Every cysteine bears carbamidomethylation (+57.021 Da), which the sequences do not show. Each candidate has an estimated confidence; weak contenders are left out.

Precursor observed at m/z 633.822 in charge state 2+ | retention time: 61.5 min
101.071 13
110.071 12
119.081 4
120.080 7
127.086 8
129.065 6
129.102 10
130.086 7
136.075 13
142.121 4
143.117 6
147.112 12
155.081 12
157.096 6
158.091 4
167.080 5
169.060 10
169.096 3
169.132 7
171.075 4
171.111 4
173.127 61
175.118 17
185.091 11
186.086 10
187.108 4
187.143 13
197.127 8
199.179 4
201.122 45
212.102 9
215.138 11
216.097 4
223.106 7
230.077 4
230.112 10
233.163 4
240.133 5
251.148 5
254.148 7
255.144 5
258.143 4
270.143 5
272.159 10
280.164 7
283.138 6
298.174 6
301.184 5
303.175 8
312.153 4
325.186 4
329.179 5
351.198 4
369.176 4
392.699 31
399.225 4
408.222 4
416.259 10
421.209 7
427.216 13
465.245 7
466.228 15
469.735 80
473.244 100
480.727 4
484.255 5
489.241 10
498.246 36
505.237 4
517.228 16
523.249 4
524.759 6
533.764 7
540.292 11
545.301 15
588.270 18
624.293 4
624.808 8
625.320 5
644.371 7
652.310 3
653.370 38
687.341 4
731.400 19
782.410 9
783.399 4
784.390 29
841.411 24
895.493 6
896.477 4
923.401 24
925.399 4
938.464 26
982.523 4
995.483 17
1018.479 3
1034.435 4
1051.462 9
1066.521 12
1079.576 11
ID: SLAGPGPVDPSNR (confident, 99%)
PTMs: none; Molecular formula: C53H87N17O19; Matched intensity: 60%; Backbone bonds with an ion: 9 of 12; Protein's organism: Homo sapiens
Fragment matches:
473.244 y4
469.735 y9²⁺
173.127 a2
201.122 b2
498.246 y10²⁺
392.699 y7²⁺
784.390 y7
938.464 y9
841.411 y8
588.270 y5
175.118 y1
995.483 y10
466.228 int. PGPVD
101.071 int. AG-CO
1066.521 y11
155.081 int. GP
185.091 int. PS
489.241 y10-H2O²⁺
272.159 b3
212.102 int. GPG
127.086 int. GP-CO
197.127 int. PV
465.245 b6-H2O
421.209 y8²⁺
533.764 y11²⁺
254.148 b3-H2O
169.132 int. PV-CO
283.138 int. AGPG
157.096 int. PS-CO
129.065 int. AG
524.759 y11-H2O²⁺
167.080 int. PS-H2O
329.179 b4
301.184 a4
408.222 b5-H2O
369.176 int. GPVD
687.341 y6
158.091 y1-NH3
312.153 int. PVD
351.198 int. PGPV

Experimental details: The sample is from Homo sapiens. Note that fragmentation was by HCD.